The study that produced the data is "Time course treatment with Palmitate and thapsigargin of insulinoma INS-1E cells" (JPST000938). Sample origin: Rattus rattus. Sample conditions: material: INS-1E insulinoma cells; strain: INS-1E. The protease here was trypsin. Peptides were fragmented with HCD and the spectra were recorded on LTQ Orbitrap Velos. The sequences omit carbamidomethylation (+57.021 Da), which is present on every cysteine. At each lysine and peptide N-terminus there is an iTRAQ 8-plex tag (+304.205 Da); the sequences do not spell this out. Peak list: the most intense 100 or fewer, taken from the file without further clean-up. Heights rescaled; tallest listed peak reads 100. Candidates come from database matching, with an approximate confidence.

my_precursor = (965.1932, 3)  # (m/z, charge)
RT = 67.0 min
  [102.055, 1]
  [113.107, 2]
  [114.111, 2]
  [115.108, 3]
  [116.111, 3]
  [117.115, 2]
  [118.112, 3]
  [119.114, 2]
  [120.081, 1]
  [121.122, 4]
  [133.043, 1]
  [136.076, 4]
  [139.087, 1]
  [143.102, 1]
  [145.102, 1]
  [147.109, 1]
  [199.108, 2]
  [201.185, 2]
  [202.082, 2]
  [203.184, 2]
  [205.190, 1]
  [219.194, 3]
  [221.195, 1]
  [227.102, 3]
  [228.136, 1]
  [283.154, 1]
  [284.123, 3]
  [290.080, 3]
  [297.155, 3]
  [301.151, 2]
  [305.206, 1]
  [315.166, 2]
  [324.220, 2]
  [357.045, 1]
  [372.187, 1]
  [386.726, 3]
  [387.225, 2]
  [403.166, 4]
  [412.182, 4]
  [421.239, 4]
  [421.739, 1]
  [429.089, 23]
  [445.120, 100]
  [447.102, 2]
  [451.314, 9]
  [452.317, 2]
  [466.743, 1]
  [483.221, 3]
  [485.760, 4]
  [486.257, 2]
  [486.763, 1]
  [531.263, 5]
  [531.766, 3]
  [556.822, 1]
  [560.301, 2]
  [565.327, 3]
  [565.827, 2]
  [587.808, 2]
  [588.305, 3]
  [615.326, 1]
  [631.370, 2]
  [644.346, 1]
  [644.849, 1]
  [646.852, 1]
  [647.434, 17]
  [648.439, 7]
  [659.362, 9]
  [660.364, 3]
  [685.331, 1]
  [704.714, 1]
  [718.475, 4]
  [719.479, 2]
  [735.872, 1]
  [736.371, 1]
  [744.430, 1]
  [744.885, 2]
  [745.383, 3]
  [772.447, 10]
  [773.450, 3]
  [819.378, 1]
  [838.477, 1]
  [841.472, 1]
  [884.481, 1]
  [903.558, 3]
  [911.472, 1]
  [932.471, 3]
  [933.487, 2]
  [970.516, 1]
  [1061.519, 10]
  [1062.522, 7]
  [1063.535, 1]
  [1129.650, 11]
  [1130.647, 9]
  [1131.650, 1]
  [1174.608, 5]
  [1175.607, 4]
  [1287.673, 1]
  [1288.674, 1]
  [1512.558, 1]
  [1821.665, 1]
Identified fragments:
y1: 451.31
y3: 647.43
y3(2+): 324.22
y4: 718.48
y6: 903.56
y8: 1129.65
y8(2+): 565.33
y9(2+): 646.85
b3: 560.30
b4: 659.36
b5: 772.45
b6: 932.47
b7: 1061.52
b8: 1174.61
b9: 1287.67
y8-NH3(2+): 556.82
a4: 631.37
int PEG: 284.12
int QAP: 297.16
int INS: 315.17
int LCE: 403.17
int PEGQ: 412.18
int PEGQA: 483.22
imm. E: 102.06
imm. C(cam): 133.04
imm. Y: 136.08
tag ion: 305.21
reporter ion: 113.11
reporter ion: 114.11
reporter ion: 115.11
reporter ion: 116.11
reporter ion: 117.12
reporter ion: 118.11
reporter ion: 119.11
reporter ion: 121.12
y1 M+1: 452.32
y8(2+) M+1: 565.83
y3 M+1: 648.44
b4 M+1: 660.36
y4 M+1: 719.48
b5 M+1: 773.45
b6 M+1: 933.49
b7 M+1: 1062.52
b7 M+2: 1063.54
y8 M+1: 1130.65
y8 M+2: 1131.65
b8 M+1: 1175.61
b9 M+1: 1288.67
Leading candidate: DGT(-h2o)VLCELINSLYPEGQAPVK 0.45; D(-h2o)GTVLCELINSLYPEGQAPVK 0.40
Source protein: Transgelin-2 (Tagln2, Q5XFX0) | Protein positions: 58-78